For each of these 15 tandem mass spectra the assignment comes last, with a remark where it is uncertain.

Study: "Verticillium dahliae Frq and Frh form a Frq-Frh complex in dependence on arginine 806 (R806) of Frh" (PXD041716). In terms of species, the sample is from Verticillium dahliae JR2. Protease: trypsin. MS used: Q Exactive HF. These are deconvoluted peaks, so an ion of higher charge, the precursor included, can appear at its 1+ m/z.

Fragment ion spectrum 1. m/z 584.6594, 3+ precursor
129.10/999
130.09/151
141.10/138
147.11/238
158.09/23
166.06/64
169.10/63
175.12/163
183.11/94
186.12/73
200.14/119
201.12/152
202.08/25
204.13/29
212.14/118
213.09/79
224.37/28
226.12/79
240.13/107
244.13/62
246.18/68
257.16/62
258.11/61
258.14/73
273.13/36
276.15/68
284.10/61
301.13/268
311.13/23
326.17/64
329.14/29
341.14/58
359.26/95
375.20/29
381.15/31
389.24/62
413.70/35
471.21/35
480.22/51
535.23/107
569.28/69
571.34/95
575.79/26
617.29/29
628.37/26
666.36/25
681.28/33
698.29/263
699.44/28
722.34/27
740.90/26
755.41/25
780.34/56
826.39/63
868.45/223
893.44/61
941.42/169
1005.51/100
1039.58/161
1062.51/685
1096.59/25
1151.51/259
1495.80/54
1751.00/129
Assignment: [Carbamidomethyl]-AKQEAKPNEKPDLVK, probability 65%; or AK[Carbamidomethyl]QEAKPNEKPDLVK, probability 5%
Positional isomers that this scan does not fully resolve.
Peak labels (first sequence):
ion	m/z
y1-H2O	129.10
y1-NH3	130.09
y1	147.11
b2-NH3	240.13
y2	246.18
b2	257.16
y3	359.26
y5	571.34
y6	699.44
y9	1039.58
y13	1495.80

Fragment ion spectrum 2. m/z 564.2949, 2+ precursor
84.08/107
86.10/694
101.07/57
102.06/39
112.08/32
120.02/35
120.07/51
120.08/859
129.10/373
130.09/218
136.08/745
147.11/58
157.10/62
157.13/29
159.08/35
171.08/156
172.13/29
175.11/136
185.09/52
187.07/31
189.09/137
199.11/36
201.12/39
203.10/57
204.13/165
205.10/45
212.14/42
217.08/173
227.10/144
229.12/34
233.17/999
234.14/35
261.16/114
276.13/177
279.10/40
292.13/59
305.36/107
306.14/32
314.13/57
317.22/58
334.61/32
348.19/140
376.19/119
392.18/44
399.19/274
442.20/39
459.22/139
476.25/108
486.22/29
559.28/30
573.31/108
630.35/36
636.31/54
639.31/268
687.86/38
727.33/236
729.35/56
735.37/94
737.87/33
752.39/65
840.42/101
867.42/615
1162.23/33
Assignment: FIDLYQNSK, probability 90%
Intensity explained: 66%
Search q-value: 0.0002
Peak labels:
ion	m/z
Imm-K-NH3	84.08
Imm-L/I	86.10
Imm-Q	101.07
Imm-F	120.08
y1-H2O	129.10
y1-NH3	130.09
Imm-Y	136.08
y1	147.11
internal ID-CO	201.12
internal ID	229.12
a2	233.17
y2	234.14
b2	261.16
internal YQ	292.13
y3	348.19
b3	376.19
internal DLY	392.18
y4-NH3	459.22
y4	476.25
y5	639.31
y6-NH3	735.37
y6	752.39
y7	867.42

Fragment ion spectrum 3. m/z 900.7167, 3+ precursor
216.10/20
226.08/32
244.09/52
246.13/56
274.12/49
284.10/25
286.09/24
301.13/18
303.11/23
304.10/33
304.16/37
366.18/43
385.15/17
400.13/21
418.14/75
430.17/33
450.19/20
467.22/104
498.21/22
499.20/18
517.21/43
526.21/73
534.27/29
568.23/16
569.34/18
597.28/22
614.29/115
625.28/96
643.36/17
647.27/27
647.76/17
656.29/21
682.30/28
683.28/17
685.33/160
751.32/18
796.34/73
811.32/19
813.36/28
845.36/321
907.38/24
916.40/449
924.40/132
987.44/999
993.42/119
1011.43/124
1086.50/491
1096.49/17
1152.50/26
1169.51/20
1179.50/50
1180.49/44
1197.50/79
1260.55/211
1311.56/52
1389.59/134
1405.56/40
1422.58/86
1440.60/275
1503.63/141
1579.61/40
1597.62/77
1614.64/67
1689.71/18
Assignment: unidentified

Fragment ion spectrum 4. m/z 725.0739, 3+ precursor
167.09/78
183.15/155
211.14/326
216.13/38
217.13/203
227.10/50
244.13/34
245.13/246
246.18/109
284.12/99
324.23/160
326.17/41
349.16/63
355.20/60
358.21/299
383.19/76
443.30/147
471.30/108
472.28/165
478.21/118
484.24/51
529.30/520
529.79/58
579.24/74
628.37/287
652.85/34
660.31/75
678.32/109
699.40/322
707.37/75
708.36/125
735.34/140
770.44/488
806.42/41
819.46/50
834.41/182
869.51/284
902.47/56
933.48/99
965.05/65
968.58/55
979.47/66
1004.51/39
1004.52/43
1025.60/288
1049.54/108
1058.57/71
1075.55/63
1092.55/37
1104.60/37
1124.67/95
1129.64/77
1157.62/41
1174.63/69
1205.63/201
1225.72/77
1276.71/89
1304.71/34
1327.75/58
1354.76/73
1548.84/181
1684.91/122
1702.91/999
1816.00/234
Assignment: FPLIPGH[Carbamidomethyl]ETVGVVAAVGPEVK, probability 70%
Peak labels:
ion	m/z
internal PL-CO	183.15
internal PL	211.14
a2	217.13
internal PE	227.10
b2	245.13
y2	246.18
internal GPE	284.12
internal PLI	324.23
internal PEV	326.17
internal PGH[Carbamidomethyl]	349.16
b3	358.21
internal VGPE	383.19
a4	443.30
b4	471.30
y4	472.28
internal PGH[Carbamidomethyl]E	478.21
y5	529.30
y6	628.37
b12++	652.85
internal PGH[Carbamidomethyl]ETV	678.32
y7	699.40
y8	770.44
b7	819.46
y9	869.51
y19++	965.05
y10	968.58
y11	1025.60
b9	1049.54
y12	1124.67
b11	1205.63
y13	1225.72
a12	1276.71
b12	1304.71
y14	1354.76
y15	1548.84
y17-H2O	1684.91
y17	1702.91
y18	1816.00

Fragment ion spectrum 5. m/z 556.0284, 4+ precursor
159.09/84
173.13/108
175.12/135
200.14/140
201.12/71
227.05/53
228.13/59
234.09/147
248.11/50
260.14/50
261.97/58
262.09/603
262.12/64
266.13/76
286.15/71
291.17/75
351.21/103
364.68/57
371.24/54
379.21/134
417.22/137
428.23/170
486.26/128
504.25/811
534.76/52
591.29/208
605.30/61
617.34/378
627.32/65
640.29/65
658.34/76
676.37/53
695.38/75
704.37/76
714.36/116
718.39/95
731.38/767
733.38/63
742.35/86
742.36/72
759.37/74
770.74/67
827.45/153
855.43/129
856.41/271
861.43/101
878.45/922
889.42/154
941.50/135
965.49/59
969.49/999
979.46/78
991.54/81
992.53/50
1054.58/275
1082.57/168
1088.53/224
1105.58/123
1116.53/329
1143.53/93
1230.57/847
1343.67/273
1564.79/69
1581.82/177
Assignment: [Carbamyl]-SMLGAHPELHNIFNISNQR, probability 85%
Intensity explained: 61%
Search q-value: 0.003
Peak labels:
ion	m/z
internal IS-CO	173.13
y1	175.12
internal NI-CO	200.14
internal IS	201.12
internal NI	228.13
a2	234.09
b2	262.09
internal FN	262.12
internal GAH	266.13
y2-NH3	286.15
internal LGAH	379.21
y3	417.22
y4	504.25
internal PELHN	591.29
y5	617.34
b6	640.29
y6-NH3	714.36
y6	731.38
y7-NH3	861.43
y7	878.45
b9	979.46
y8	991.54
a10	1088.53
y9	1105.58
b10	1116.53
b11	1230.57
y13-NH3	1564.79
y13	1581.82

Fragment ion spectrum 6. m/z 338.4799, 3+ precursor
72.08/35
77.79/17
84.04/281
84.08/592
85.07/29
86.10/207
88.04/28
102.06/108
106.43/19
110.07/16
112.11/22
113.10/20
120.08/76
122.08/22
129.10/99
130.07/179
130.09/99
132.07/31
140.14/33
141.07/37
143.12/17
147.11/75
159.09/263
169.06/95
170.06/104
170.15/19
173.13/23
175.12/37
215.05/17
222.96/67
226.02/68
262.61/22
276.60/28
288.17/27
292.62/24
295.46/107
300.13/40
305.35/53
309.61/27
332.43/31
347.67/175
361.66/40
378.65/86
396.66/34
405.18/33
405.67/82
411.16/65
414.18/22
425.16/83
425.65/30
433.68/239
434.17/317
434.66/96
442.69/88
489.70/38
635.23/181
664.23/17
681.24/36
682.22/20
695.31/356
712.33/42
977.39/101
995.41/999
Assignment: EGDLVEWK plus a calcium ion in place of two protons (+37.947 Da), site not determined, probability 90%
Taxon: Verticillium dahliae
Peak labels:
ion	m/z
Imm-V	72.08
Imm-E-H2O	84.04
Imm-K-NH3	84.08
Imm-L/I	86.10
Imm-D	88.04
a1	102.06
y1-H2O	129.10
y1-NH3	130.09
y1	147.11
Imm-W	159.09
b2-H2O	169.06
y7+++	295.46
y4++	300.13
y5-H2O++	347.67
y6-H2O++	405.18
y6-NH3++	405.67
y6++	414.18
y7-H2O++	433.68
y7++	442.69
b6	681.24
y5-NH3	695.31
y5	712.33

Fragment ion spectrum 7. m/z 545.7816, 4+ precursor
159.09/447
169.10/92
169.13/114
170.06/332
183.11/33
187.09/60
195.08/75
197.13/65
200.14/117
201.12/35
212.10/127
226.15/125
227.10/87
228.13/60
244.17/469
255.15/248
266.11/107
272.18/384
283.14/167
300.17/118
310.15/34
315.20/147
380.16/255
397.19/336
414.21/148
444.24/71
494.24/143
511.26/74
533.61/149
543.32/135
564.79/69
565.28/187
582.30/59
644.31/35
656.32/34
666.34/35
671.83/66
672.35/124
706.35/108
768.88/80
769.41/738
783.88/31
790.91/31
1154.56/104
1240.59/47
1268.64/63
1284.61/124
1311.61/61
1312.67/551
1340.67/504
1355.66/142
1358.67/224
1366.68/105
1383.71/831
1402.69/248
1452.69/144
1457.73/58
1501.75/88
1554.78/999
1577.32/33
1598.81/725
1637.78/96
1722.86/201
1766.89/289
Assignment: no reliable match

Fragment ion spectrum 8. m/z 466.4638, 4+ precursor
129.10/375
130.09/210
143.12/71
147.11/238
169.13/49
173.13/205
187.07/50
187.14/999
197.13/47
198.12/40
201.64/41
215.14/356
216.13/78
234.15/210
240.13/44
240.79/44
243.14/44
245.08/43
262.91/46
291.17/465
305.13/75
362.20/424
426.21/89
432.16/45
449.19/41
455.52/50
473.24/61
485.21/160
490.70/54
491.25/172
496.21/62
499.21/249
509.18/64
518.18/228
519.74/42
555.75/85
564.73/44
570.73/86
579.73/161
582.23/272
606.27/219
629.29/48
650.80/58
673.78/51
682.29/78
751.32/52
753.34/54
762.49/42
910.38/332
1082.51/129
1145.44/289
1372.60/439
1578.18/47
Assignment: TLEGVSIGDSLFDEAGSK with a calcium ion in place of two protons (+37.947 Da) (unlocalised), probability 90%
Peak labels:
ion	m/z
y1-H2O	129.10
y1-NH3	130.09
y1	147.11
internal EG	187.07
a2	187.14
b2-H2O	197.13
b2	215.14
y2-H2O	216.13
y2	234.15
internal LE	243.14
internal DE	245.08
y3	291.17
y4	362.20
y5-H2O	473.24
y5	491.25
y11++	582.23
y6	606.27
y13-NH3++	673.78
y13++	682.29
y15-H2O++	751.32
y7	753.34
b9	910.38
y11-H2O	1145.44
b13	1372.60

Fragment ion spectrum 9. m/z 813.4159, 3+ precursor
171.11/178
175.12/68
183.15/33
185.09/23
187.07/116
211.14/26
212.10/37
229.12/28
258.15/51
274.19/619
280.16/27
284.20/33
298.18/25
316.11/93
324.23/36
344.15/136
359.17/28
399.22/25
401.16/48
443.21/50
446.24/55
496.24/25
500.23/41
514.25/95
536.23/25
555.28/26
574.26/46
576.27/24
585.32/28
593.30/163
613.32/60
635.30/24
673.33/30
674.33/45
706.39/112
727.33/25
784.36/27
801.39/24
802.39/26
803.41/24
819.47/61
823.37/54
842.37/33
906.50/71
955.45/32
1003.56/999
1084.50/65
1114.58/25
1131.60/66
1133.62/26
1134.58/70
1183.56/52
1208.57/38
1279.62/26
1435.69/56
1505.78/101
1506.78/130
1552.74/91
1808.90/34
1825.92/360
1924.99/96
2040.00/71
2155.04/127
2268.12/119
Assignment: unidentified

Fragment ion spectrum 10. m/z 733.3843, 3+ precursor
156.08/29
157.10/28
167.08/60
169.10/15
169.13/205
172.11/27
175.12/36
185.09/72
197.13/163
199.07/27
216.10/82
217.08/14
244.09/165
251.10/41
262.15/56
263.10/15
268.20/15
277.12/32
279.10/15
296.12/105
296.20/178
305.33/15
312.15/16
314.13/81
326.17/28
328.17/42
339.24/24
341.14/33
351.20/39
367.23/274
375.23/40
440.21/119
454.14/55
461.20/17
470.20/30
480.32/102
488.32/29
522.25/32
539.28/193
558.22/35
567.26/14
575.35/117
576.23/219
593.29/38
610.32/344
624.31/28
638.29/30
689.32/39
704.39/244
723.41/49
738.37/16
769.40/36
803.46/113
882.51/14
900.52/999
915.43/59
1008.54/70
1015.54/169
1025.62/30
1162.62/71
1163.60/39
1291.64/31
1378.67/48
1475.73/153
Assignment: [Carbamidomethyl]-ADPVVALPSEFDPVESLLSR, probability 70%
Peak labels:
ion	m/z
internal PS-CO	157.10
internal PS-H2O	167.08
internal PV-CO	169.13
y1	175.12
internal PS	185.09
internal PV	197.13
internal SE-H2O	199.07
a2	216.10
internal SE	217.08
b2	244.09
y2	262.15
internal FD	263.10
internal EF	277.12
internal PSE-H2O	296.12
internal PVV	296.20
internal DPV	312.15
internal PSE	314.13
internal PVE	326.17
b3	341.14
internal PVVA	367.23
y3	375.23
b4	440.21
internal PVVAL	480.32
y4	488.32
b5	539.28
y5	575.35
internal PSEFD	576.23
b6	610.32
y6	704.39
b7	723.41
y13++	738.37
y7	803.46
y8-H2O	882.51
y8	900.52
y9	1015.54
y10	1162.62
y11	1291.64
y12	1378.67
y13	1475.73

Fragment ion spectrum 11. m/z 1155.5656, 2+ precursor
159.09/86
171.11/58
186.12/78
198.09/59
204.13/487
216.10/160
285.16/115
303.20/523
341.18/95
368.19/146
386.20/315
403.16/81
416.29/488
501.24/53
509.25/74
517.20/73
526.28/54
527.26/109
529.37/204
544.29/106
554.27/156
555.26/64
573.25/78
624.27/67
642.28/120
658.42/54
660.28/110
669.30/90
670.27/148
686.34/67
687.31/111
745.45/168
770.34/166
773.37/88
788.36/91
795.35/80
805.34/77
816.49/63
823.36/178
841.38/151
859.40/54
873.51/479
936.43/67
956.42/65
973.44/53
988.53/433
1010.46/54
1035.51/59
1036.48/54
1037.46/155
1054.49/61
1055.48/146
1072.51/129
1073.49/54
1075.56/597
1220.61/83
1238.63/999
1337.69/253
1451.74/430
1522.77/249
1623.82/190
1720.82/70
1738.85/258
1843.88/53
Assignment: GLNTWDTANVYSN[Deamidated]GASEIIVGK, probability 99%
Intensity explained: 80%
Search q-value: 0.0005
Peak labels:
ion	m/z
Imm-W	159.09
b2	171.11
y2-H2O	186.12
internal NT-H2O	198.09
y2	204.13
internal NT	216.10
b3	285.16
y3	303.20
b4-H2O	368.19
b4	386.20
internal TWD	403.16
y4	416.29
internal NTWD	517.20
y5	529.37
b5-H2O	554.27
b5-NH3	555.26
b6-H2O	669.30
b6	687.31
y7	745.45
b7-H2O	770.34
b7	788.36
y8	816.49
b8-H2O	841.38
b8	859.40
y9	873.51
b9-NH3	956.42
b9	973.44
y10	988.53
b10-H2O	1054.49
b10-NH3	1055.48
b10	1072.51
y11	1075.56
y12-H2O	1220.61
y12	1238.63
y13	1337.69
y14	1451.74
y15	1522.77
y16	1623.82
y17	1738.85

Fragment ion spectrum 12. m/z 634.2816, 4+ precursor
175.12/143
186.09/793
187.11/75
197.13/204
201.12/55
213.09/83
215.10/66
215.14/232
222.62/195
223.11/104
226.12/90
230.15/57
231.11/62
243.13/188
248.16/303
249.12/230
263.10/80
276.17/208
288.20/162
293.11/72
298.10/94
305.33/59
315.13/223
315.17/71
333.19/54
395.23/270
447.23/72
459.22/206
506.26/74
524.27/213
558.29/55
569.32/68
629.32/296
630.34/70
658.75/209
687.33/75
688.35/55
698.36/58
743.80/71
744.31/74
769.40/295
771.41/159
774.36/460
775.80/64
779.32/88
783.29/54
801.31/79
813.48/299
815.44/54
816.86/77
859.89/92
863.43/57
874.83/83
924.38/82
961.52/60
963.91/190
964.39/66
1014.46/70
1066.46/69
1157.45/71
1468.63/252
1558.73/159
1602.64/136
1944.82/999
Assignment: GQEFKPVFDVAPDYESYEFTK, carrying a calcium ion in place of two protons (+37.947 Da) at an undetermined site, probability 90%
Taxon: Verticillium dahliae
Peak labels:
ion	m/z
b2	186.09
internal DV-CO	187.11
internal PV	197.13
internal DV	215.10
y2-H2O	230.15
internal FT-H2O	231.11
y2	248.16
internal FT	249.12
internal FK	276.17
internal YE	293.11
b3-NH3	298.10
b3	315.13
y3	395.23
internal PVFD	459.22
y4-H2O	506.26
y4	524.27
internal PVFDV	558.29
y10++	658.75
y5	687.33
y12++	743.80
b7-NH3	769.40
y6	774.36
y13++	801.31
y14++	874.83
b16++	924.38
y16-H2O++	963.91
y16-NH3++	964.39
y8	1066.46
b13	1468.63
y16	1944.82

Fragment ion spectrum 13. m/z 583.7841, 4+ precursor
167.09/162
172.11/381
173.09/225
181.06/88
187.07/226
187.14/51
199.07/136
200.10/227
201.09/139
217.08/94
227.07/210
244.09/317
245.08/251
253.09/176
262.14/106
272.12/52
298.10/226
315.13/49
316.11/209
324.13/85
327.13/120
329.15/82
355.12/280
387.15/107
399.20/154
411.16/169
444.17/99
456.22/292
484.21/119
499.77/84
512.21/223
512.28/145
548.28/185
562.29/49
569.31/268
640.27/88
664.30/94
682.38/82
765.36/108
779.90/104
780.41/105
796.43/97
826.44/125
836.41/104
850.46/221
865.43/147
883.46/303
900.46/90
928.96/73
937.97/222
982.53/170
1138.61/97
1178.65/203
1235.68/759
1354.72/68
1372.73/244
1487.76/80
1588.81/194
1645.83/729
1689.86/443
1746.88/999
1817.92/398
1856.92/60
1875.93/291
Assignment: AAEDAGATSADHPGVVSNILH[Carbamidomethyl]DK, probability 65%
Peak labels:
ion	m/z
internal AT	173.09
internal DA	187.07
internal AGA	200.10
internal AE	201.09
internal ED-CO	217.08
internal ED-H2O	227.07
internal DAG	244.09
internal ED	245.08
internal DH	253.09
y2	262.14
b3	272.12
internal AED-H2O	298.10
internal DAGA	315.13
internal AED	316.11
internal ADH	324.13
b4	387.15
internal SADH	411.16
y3	456.22
y4	569.31
y5	682.38
y14++	779.90
y6	796.43
y16-NH3++	865.43
y7	883.46
y17-H2O++	900.46
y18-H2O++	928.96
y18++	937.97
y8	982.53
y10	1138.61
y11	1235.68
y12-H2O	1354.72
y12	1372.73
y13	1487.76
y15	1645.83
y16	1746.88
y17	1817.92
y18-H2O	1856.92

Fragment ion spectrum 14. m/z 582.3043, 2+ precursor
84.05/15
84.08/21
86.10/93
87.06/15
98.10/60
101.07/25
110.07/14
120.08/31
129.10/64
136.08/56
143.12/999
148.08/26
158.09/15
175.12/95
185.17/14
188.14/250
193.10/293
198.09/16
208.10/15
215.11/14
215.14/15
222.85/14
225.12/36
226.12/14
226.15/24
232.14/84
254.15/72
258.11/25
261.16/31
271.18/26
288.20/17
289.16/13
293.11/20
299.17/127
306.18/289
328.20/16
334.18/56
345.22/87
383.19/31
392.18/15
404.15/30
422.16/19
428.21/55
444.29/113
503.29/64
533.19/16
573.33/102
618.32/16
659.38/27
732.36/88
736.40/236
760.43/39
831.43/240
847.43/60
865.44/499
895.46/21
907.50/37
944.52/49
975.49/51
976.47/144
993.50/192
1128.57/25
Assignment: [Carbamidomethyl]-LQEYEVIGR, probability 85%
Intensity explained: 60%
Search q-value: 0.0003
Peak labels:
ion	m/z
Imm-E-H2O	84.05
Imm-L/I	86.10
Imm-Q	101.07
Imm-Y	136.08
a1	143.12
y1-NH3	158.09
y1	175.12
y2-NH3	215.11
y2	232.14
internal QE	258.11
a2	271.18
internal EY	293.11
b2	299.17
y3-NH3	328.20
y3	345.22
internal YEV	392.18
internal EYE	422.16
b3	428.21
y4	444.29
y5	573.33
y6	736.40
y7-H2O	847.43
y7	865.44
y8-H2O	975.49
y8-NH3	976.47
y8	993.50

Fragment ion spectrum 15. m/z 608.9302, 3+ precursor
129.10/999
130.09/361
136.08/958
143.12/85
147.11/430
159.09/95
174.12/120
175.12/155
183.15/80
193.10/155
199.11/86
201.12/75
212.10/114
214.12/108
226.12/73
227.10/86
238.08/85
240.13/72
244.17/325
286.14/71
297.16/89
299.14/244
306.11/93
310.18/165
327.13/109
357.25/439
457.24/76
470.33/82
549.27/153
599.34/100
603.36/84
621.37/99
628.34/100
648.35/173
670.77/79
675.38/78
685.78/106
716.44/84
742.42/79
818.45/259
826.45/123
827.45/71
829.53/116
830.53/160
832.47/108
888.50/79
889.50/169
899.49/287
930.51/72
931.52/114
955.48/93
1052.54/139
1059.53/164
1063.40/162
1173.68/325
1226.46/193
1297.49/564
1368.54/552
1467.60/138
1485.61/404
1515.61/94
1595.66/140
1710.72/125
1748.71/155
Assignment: NPQDIAQEEYAAFYK, carrying a calcium ion in place of two protons (+37.947 Da) at an undetermined site, probability 90%
Taxon: Verticillium dahliae
Peak labels:
ion	m/z
y1-H2O	129.10
y1-NH3	130.09
Imm-Y	136.08
y1	147.11
b2	212.10
y2	310.18
y3	457.24
b9	1063.40
b10	1226.46
b11	1297.49
b12	1368.54
y12-H2O	1467.60
y12	1485.61
b13	1515.61
y13-H2O	1595.66
y14	1710.72